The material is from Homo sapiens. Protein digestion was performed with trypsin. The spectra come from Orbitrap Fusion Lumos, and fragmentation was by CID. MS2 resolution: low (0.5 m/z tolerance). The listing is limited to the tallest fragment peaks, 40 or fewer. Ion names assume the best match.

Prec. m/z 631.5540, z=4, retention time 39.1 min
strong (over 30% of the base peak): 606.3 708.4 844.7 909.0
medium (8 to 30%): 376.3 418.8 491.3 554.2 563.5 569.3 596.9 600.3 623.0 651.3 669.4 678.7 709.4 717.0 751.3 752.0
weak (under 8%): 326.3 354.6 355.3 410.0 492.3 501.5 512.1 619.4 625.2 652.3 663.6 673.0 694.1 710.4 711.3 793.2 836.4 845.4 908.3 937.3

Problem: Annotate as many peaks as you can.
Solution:
| m/z | ion |
|---|---|
| 606.3 | b13^3+ |
| 708.4 | y4 |
| 844.7 | b12^2+ |
| 491.3 | y2 |
| 563.5 | b12^3+ |
| 717.0 | b16^3+ |
| 709.4 | y4 M+1 |
| 376.3 | y1 |
| 651.3 | y3 |
| 751.3 | b11^2+ |
| 418.8 | y5^2+ |
| 492.3 | y2 M+1 |
| 326.3 | y3^2+ |
| 836.4 | y5 |
| 652.3 | y3 M+1 |

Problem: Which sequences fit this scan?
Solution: (+229.16)-THTGERPFAC(+57.02)DWQGC(+57.02)DK(+229.16), confident, 99%